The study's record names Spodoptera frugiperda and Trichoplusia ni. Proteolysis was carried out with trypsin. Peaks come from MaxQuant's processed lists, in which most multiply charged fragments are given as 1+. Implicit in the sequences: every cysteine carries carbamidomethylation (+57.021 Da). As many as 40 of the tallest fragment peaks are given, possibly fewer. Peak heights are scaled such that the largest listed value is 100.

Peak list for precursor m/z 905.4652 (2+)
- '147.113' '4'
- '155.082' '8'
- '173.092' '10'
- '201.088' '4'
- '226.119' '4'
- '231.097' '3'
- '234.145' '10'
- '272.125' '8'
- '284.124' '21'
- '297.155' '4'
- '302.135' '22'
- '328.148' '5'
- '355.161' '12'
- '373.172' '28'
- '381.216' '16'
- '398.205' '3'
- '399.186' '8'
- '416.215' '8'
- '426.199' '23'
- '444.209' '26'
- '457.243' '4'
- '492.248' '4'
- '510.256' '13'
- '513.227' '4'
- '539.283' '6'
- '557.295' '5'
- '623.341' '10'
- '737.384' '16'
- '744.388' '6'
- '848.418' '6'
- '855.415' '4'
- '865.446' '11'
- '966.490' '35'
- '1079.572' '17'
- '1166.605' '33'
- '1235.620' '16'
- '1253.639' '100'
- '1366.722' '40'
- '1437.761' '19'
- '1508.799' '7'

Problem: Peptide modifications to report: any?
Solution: Modifications to report: none.

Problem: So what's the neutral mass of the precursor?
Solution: The expression (m/z − 1.00728) × 2 evaluates to 1808.916 Da.

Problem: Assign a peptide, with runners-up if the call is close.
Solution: ATEAAISSLTQNLEFSK (99%)

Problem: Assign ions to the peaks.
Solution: y1 = 147.11, y2 = 234.15, y3 = 381.22, y4 = 510.26, y5 = 623.34, y6 = 737.38, y7 = 865.45, y8 = 966.49, y9 = 1079.57, y10 = 1166.61, y11 = 1253.64, y12 = 1366.72, y13 = 1437.76, y14 = 1508.80, b2 = 173.09, b3 = 302.14, b4 = 373.17, b5 = 444.21, b6 = 557.30, y4-H2O = 492.25, y7-NH3 = 848.42, y11-H2O = 1235.62, b2-H2O = 155.08, b3-H2O = 284.12, b4-H2O = 355.16, b5-H2O = 426.20, b6-H2O = 539.28, a5 = 416.22, int EA = 201.09, int TE = 231.10, int EAA = 272.13, int LTQN = 457.24

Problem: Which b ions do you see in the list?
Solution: b2, b3, b4, b5 and b6.

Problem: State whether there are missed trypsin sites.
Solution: No missed sites.

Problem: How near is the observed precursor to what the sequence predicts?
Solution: m/z calculated: 905.4651. Resulting error: +0.1 ppm.